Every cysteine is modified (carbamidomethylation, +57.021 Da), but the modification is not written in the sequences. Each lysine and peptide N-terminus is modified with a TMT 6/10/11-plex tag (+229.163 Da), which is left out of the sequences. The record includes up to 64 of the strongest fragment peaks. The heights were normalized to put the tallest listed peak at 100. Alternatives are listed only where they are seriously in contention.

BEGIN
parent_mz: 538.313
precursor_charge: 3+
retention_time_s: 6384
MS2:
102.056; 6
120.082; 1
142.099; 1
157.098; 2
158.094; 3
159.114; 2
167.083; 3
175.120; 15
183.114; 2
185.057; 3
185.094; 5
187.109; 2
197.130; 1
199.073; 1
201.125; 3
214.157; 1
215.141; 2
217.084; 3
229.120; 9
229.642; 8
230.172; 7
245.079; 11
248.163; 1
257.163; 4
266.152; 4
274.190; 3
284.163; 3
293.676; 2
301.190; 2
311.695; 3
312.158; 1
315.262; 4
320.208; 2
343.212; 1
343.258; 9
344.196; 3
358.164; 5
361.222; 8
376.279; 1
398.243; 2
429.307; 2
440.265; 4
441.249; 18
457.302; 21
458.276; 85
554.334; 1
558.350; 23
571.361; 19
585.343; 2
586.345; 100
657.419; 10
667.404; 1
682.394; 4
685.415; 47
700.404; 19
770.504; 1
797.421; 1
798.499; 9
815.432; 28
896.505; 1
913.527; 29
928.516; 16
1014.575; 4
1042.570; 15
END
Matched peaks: 175.120: y1, 274.190: y2, 361.222: y3, 458.276: y4, 229.642: y4++, 571.361: y5, 700.404: y6, 815.432: y7, 928.516: y8, 343.258: b1, 457.302: b2, 586.345: b3, 685.415: b4, 798.499: b5, 913.527: b6, 1042.570: b7, 158.094: y1-NH3, 257.163: y2-NH3, 343.212: y3-H2O, 344.196: y3-NH3, 440.265: y4-H2O, 441.249: y4-NH3, 554.334: y5-NH3, 682.394: y6-H2O, 797.421: y7-H2O, 667.404: b4-H2O, 896.505: b6-NH3, 315.262: a1, 429.307: a2, 558.350: a3, 657.419: a4, 770.504: a5, 1014.575: a7, 157.098: int. PS-CO, 159.114: int. SV-CO, 167.083: int. PS-H2O, 185.094: int. PS, 187.109: int. SV, 201.125: int. EV-CO, 217.084: int. DE-CO, 229.120: int. EV, 245.079: int. DE, 266.152: int. PSV-H2O, 284.163: int. PSV, 358.164: int. LDE, 102.056: imm. E, 230.172: intact tag
Top candidate: INEVLDEIPSVR
Match confidence: 99%
Formula: C68[13C]4H122N17[15N]O23; Monoisotopic mass: 1611.9035 Da; Cleavages seen: 11 of 11; Taxon: Desulfitobacterium hafniense

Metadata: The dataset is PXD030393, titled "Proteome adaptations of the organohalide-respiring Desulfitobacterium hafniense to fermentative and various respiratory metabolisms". The sample was taken from Desulfitobacterium hafniense DCB-2. Recorded for this sample: strain: DCB-2; material: cells; extract: OFF-Gel peptide fraction; fraction: 01. Cleaved with trypsin. The mass spectrometer used was Orbitrap Fusion Lumos, with HCD as the fragmentation method.